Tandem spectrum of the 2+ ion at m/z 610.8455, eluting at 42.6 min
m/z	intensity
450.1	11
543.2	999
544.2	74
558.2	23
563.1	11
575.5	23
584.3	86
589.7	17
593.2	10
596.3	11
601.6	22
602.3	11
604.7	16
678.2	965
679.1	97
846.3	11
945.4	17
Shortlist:
  (tmt)-GYLDPAVTR (0.99)
Elemental formula: C52[13C]4H90N13[15N]O16
Monoisotopic mass: 1219.6764 Da
Mass error: +0.1 ppm
Intensity explained: 91%
Backbone bonds with an ion: 3 of 8
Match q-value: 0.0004
Protein match: Formin-like protein 2 (Fmnl2, A2APV2)
Observed mass: 1219.676 Da
Explained peaks: b2+ = 450.1, y5+ = 543.2, y5+ isotope = 544.2, precursor-H2O++ = 601.6, b4+ = 678.2, b4+ isotope = 679.1, b7+ = 945.4

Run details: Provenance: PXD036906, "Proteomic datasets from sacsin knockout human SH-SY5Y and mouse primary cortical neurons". Organism of origin: Mus musculus. Protease used: trypsin. Tandem mass spectra were obtained by CID. The fragment scans are low resolution (about ±0.5 m/z).